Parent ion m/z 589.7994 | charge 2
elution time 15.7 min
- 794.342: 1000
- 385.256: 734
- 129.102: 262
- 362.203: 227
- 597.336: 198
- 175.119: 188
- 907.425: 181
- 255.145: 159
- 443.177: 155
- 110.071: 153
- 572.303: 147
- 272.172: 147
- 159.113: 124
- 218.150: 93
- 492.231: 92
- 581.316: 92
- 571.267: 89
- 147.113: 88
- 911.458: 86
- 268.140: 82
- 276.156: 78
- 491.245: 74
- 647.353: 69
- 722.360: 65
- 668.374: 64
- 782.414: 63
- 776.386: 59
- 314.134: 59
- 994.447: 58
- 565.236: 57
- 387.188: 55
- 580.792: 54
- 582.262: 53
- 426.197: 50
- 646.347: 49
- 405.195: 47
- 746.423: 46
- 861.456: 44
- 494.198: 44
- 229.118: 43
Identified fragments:
175.119	y1 +R
272.172	y2 +P
385.256	y3 +I
597.336	y5 +PD
668.374	y6 +A
782.414	y7 +N
911.458	y8 +E
268.140	b2 +[Gln->pyro-Glu]-QR
582.262	b5 +ENA
794.342	b7 +PD
907.425	b8 +I
255.145	y2-NH3
494.198	b4-NH3
565.236	b5-NH3
580.792	prec-H2O 2+
229.118	internal-DI
Plausible peptides:
1. [Gln->pyro-Glu]-QRENAPDIPR (99%)
PTMs: cyclisation to pyroglutamate on the N-terminus
Monoisotopic mass: 1177.5840 Da
Explained intensity: 58%
Backbone bonds with an ion: 7 of 9
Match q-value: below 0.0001
Protein: Uncharacterized protein (Amuc_0352, B2UMY5)
Protein positions: 92-101
Precursor neutral mass: 1177.584 Da
Stretches of unproven order: Q1-R2, P6-D7

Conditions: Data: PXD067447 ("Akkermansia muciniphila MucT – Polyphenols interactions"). Material from Akkermansia muciniphila ATCC BAA-835 was analysed. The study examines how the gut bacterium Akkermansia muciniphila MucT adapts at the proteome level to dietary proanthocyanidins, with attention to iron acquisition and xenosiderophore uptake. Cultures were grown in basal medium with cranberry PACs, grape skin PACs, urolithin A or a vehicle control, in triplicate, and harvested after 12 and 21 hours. The sample: strain: MucT (ATCC BAA-835); material: cells; medium: basal medium; treatment: vehicle control; time: 21 h. The protein sample was treated with trypsin for digestion. MS/MS on Orbitrap Exploris 480, fragmentation by HCD.